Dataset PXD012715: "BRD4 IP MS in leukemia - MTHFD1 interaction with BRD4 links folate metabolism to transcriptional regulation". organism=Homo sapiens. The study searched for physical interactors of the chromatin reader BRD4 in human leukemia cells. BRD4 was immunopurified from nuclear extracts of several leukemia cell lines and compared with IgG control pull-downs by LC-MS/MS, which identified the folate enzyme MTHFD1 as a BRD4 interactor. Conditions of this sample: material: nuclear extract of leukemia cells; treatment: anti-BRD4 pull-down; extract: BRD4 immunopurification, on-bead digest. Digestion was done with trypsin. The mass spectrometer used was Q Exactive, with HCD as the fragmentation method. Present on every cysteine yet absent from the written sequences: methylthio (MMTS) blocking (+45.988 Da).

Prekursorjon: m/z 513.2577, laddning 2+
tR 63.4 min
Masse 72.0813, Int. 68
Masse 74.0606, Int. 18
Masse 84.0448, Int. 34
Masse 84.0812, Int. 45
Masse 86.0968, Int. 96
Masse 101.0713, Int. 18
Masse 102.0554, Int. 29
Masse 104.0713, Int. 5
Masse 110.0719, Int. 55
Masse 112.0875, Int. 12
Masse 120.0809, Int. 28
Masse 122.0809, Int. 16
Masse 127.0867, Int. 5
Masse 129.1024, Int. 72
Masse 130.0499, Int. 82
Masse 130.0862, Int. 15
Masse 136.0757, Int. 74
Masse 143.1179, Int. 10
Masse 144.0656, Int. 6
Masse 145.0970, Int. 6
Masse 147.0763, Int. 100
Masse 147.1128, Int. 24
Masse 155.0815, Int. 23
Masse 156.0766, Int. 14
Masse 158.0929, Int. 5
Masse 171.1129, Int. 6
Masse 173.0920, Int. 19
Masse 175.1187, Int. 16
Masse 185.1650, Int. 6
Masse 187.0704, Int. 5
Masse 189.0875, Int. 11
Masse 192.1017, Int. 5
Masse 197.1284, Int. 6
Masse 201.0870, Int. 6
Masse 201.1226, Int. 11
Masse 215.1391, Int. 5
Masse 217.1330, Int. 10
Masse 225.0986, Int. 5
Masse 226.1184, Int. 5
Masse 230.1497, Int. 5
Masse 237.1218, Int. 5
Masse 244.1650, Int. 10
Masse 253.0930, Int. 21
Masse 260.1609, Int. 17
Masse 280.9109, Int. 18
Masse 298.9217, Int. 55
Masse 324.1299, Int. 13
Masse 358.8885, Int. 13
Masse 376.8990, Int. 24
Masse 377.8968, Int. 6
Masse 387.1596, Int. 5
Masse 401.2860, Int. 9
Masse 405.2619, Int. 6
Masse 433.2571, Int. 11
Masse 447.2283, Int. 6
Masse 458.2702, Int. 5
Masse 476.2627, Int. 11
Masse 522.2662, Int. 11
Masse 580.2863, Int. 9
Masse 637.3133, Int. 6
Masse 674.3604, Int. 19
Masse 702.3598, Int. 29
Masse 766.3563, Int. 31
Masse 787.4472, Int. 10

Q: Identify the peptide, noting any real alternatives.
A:
#1 RLYM(ox)GEIQ	0.99

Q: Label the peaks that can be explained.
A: 147.0763 -> y1; 260.1609 -> y2; 433.2571 -> b3; 580.2863 -> b4; 637.3133 -> b5; 766.3563 -> b6; 130.0499 -> y1-NH3; 702.3598 -> b6-CH4SO; 405.2619 -> a3; 84.0448 -> Imm-E-H2O; 86.0968 -> Imm-L/I; 101.0713 -> Imm-Q; 102.0554 -> Imm-E; 112.0875 -> Imm-R-NH3; 136.0757 -> Imm-Y

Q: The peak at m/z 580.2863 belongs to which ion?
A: That peak, m/z 580.2863, is b4: the first 4 residues (RLYM), charge 1+.

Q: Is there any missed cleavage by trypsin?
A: After R1; 1 in total.

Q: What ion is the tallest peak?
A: m/z 147.0763 = y1; the last residue (Q), charge 1+.